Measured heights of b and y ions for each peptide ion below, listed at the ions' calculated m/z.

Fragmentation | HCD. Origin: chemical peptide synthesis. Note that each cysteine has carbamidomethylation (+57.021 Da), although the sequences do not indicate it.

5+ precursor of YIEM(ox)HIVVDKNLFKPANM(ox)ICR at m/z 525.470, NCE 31
175.119 172 y1
277.155 276 b2
298.138 34 y4^2+
335.150 413 y2
439.205 517 y7^2+
448.234 344 y3
501.260 69 b8^2+
503.252 344 y8^2+
541.610 103 y13^3+
574.632 172 y14^3+
576.786 482 y9^2+
595.269 241 y4
607.655 344 y15^3+
633.328 482 y10^2+
690.350 620 y11^2+
691.036 207 y17^3+
709.312 103 y5
736.384 103 b12^2+
740.048 103 y18^3+
754.397 138 y12^2+
783.062 34 y19^3+
803.376 69 b6
811.911 172 y13^2+
877.402 999 y7
902.444 69 b7
910.979 69 y15^2+
967.521 34 y16^2+
1005.497 103 y8
1152.565 69 y9

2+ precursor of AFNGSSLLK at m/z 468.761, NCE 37
147.113 509 y1
219.113 390 b2
260.197 659 y2
333.156 10 b3
373.281 220 y3
460.313 260 y4
547.345 130 y5
604.366 609 y6
718.409 999 y7
865.478 50 y8

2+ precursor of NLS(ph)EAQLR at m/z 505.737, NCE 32
175.119 310 y1
228.134 360 b2
288.203 250 y2
395.133 50 b3
416.262 400 y3
487.299 979 y4
616.341 999 y5
783.340 529 y6

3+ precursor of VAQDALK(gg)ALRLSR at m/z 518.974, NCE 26
171.113 180 b2
299.171 50 b3
358.232 30 y6^2+
414.198 20 b4
479.301 60 y7^2+
485.235 10 b5
535.843 110 y8^2+
571.362 170 y9^2+
628.875 599 y10^2+
692.905 999 y11^2+
728.423 569 y12^2+

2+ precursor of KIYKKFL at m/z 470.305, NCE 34
132.102 136 y1
242.186 136 b2
279.170 409 y2
331.223 45 b5^2+
404.758 182 b6^2+
405.250 454 b3
406.257 45 y6^2+
407.265 999 y3
533.345 363 b4
535.360 409 y4
661.440 182 b5
698.424 727 y5
808.508 45 b6
811.508 272 y6

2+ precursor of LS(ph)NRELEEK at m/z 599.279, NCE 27
147.113 360 y1
276.155 999 y2
405.198 70 y3
459.238 350 y7^2+
518.282 110 y4
542.737 50 y8^2+
647.325 40 y5
803.426 20 y6
917.469 30 y7

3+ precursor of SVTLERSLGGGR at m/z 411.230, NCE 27
187.108 70 b2
346.183 30 y4
351.704 30 y7^2+
416.225 80 y8^2+
472.767 120 y9^2+
523.291 999 y10^2+
546.299 20 y6
572.825 10 y11^2+

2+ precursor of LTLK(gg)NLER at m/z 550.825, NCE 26
175.119 200 y1
215.139 350 b2
304.162 150 y2
387.217 110 y5^2+
417.246 100 y3
443.759 999 y6^2+
494.283 759 y7^2+
531.289 599 y4
570.361 150 b4
684.404 30 b5
773.426 749 y5
797.488 60 b6
886.510 839 y6
926.531 80 b7
987.558 250 y7

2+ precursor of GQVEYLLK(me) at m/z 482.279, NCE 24
161.128 80 y1
186.087 709 b2
274.213 60 y2
285.156 110 b3
387.297 70 y3
389.739 30 y6^2+
414.198 10 b4
453.768 20 y7^2+
550.360 190 y4
679.403 529 y5
778.471 999 y6